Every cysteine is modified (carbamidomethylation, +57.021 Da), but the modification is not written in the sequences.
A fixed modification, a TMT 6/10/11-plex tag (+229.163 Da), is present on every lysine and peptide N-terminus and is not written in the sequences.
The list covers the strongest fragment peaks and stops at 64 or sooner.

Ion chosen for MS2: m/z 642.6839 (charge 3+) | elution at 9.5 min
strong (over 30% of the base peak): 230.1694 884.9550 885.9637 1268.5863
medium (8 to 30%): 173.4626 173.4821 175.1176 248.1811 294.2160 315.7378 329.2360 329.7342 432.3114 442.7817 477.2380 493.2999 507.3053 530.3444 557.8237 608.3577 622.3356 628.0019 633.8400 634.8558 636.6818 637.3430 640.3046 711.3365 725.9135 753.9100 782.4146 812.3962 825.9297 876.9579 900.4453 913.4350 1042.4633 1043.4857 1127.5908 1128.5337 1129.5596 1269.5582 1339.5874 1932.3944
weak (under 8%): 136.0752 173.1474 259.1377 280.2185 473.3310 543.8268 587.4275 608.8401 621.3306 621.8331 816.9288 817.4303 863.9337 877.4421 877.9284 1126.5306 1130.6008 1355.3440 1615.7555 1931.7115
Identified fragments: 136.0752 Imm-Y; 175.1176 y1; 230.1694 intact tag; 259.1377 y2-NH3; 294.2160 b1 2+; 329.7342 b2 2+; 442.7817 b4 2+; 477.2380 y5; 507.3053 b5 2+; 557.8237 b6 2+; 587.4275 b1; 608.3577 b7 2+; 634.8558 b8-H2O 2+; 636.6818 parent-H2O 3+; 640.3046 y6; 711.3365 y7; 753.9100 b10 2+; 782.4146 b11 2+; 812.3962 y8; 816.9288 b12-H2O 2+; 817.4303 b12-NH3 2+; 825.9297 b12 2+; 913.4350 y9; 1042.4633 y10; 1268.5863 y12; 1339.5874 y13
Best match: KAPEETTAYGGSTR
Conf.: confident, 99%
Other contenders: none close
Modified residues: only the fixed ones
Bonds covered: 12 of 13
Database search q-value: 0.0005
Protein match: 5'-nucleotidase (CHLRE_03g180450v5, A0A2K3DXP6)
Location: 66-79
Residues the ladder does not order: P3-E4

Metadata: Species sampled: Chlamydomonas reinhardtii. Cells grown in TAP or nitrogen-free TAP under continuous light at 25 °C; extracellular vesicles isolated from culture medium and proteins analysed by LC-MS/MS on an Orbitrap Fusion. Protease used: trypsin. The peptide ions were fragmented by HCD; the mass spectrometer was Orbitrap Fusion.